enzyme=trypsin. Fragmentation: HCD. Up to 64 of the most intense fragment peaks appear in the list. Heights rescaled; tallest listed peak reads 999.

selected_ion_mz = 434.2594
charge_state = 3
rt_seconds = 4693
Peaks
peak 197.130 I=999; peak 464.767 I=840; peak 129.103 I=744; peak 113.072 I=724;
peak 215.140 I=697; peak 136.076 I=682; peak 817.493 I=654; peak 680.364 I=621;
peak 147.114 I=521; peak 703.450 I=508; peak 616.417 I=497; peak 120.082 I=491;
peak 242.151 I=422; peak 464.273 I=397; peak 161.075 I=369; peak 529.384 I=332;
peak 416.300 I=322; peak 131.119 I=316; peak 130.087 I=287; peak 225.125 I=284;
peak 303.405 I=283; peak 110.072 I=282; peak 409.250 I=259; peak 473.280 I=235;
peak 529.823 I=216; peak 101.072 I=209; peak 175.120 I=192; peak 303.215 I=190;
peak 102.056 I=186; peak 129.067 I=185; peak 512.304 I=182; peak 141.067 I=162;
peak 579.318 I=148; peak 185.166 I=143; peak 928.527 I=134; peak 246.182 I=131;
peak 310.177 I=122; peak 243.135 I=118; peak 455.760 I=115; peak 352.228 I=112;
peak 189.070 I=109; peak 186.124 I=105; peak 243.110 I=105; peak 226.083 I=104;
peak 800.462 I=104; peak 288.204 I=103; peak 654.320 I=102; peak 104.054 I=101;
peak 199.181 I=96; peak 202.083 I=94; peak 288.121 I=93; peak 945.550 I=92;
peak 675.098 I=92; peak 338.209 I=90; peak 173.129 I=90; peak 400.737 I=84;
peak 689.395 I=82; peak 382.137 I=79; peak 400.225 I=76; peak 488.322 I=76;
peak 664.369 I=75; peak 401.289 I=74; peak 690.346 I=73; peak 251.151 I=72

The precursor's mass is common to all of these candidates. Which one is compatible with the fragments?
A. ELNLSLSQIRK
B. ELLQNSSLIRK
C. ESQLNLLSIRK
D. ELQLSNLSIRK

Answer: B (ELLQNSSLIRK). b and y ions that find a matching peak: 5 for A, 13 for B, 4 for C and 8 for D.

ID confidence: 99%
Peaks accounted for: {"y8-NH3++": 464.767, "y1-H2O": 129.103, "a2": 215.140, "y7": 817.493, "y1": 147.114, "y6": 703.450, "y5": 616.417, "int(LQ)": 242.151, "y8-H2O++": 464.273, "y4": 529.384, "y3": 416.300, "y1-NH3": 130.087, "b2-H2O": 225.125, "y7++": 409.250, "y8++": 473.280, "y9++": 529.823, "imm. Q": 101.072, "y2": 303.215, "a1": 102.056, "y8-NH3": 928.527, "b2": 243.135, "y6++": 352.228, "int(QN)": 243.110, "y7-NH3": 800.462, "int(NS)": 202.083, "y8": 945.550, "b3-H2O": 338.209, "y7-NH3++": 400.737}